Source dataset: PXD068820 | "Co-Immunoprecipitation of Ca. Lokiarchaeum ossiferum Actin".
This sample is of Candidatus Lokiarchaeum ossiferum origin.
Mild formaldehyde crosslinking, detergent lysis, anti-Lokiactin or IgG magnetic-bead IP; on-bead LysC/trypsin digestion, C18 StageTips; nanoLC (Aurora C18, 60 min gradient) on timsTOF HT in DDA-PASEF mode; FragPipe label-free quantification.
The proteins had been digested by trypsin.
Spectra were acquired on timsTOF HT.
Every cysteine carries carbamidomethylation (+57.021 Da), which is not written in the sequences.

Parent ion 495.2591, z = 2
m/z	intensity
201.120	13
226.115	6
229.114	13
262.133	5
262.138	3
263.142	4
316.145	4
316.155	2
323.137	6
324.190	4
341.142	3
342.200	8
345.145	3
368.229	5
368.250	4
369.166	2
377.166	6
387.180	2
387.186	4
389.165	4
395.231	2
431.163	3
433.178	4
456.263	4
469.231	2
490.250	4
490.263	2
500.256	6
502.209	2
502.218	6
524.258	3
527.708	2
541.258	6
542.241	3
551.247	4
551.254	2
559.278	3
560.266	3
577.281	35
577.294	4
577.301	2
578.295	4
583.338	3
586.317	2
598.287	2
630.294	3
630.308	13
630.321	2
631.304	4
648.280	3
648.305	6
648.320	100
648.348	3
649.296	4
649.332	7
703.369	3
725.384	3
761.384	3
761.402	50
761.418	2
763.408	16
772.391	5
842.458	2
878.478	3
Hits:
* DLIASLDDK (very high)
PTMs: none
Calculated mass: 988.5077 Da
Bond coverage: 6 of 8
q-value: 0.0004
Source protein: Transcription regulator TrmB N-terminal domain-containing protein (NEF87_001274, A0ABY6HQY6)
Residues: 802-810
Species: Candidatus Lokiarchaeum
Precursor neutral mass: 988.504 Da
Ions assigned: y2 (262.138); y3 (377.166); y4 (490.250); y5 (577.281); y6 (648.320); y7 (761.402); b2 (229.114); b3 (342.200); y5-H2O (559.278); y6-H2O (630.308); y6-NH3++ (316.155); b3-H2O (324.190); b4-H2O (395.231); a2 (201.120); internal-ASLD (387.186)